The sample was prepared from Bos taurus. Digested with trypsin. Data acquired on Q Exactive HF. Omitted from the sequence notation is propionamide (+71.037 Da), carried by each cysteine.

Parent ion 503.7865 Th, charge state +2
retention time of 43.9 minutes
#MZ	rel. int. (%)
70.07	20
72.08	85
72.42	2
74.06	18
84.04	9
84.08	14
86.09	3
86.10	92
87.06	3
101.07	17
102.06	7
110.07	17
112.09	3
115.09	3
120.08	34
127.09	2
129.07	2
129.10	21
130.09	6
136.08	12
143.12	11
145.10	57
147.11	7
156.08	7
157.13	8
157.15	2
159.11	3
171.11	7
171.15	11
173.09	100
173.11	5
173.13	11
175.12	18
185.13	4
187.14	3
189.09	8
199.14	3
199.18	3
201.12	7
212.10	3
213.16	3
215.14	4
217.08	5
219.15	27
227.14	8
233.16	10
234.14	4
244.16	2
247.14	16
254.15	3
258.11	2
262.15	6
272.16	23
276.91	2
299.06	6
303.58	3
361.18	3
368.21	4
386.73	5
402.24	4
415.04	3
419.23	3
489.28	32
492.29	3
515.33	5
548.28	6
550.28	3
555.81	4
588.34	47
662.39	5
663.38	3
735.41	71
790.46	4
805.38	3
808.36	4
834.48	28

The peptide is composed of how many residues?
9 residues in total.

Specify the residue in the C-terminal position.
R, arginine.

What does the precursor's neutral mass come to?
1005.558 Da, calculated as (m/z − 1.00728) × 2.

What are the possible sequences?
TAVFVNISR (confidence 99%)

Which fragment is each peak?
ion	m/z
imm(V)	72.08
a1	74.06
imm(L/I)	86.10
imm(N)	87.06
imm(R-NH3)	112.09
imm(F)	120.08
int. AV-CO	143.12
a2	145.10
int. AV	171.11
b2	173.09
int. IS-CO	173.13
y1	175.12
int. IS	201.12
int. VF-CO	219.15
a3	244.16
int. VF	247.14
b3-H2O	254.15
y2	262.15
b3	272.16
int. FVN	361.18
y6^2+	368.21
b4	419.23
y4	489.28
y5	588.34
y6	735.41
y7	834.48
Likely interfering peptide: SEQFINLR, 2+, precursor 503.77. Ions: b2 217.08, y3 402.24, y4 515.33, y5 662.39, y6 790.46